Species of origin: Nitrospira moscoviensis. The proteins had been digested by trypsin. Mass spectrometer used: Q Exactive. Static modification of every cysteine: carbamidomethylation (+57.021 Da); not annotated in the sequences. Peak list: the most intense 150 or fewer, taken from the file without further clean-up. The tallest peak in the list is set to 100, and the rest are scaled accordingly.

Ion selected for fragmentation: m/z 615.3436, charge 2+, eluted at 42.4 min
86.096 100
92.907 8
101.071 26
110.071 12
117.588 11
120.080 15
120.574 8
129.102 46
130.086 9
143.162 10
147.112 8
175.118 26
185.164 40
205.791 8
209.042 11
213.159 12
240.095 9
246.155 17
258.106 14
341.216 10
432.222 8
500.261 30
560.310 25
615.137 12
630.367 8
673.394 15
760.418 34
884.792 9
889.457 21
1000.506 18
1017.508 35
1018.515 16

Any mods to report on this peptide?
No modifications to list.

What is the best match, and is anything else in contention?
IVQESLSNIAR - very high

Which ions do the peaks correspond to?
175.118: y(1) +R; 246.155: y(2) +A; 560.310: y(5) +SNI; 673.394: y(6) +L; 760.418: y(7) +S; 889.457: y(8) +E; 213.159: b(2) +IV; 341.216: b(3) +Q; 1000.506: y(9)-NH3; 500.261: y(9)-H2O++; 185.164: a(2); 240.095: int(QE-H2O); 258.106: int(QE); 86.096: imm L/I; 101.071: imm Q

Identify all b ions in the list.
b2 and b3.

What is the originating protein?
Oxygen sensor histidine kinase NreB (NITMOv2_4018, A0A0K2GII0), residues 301 to 311.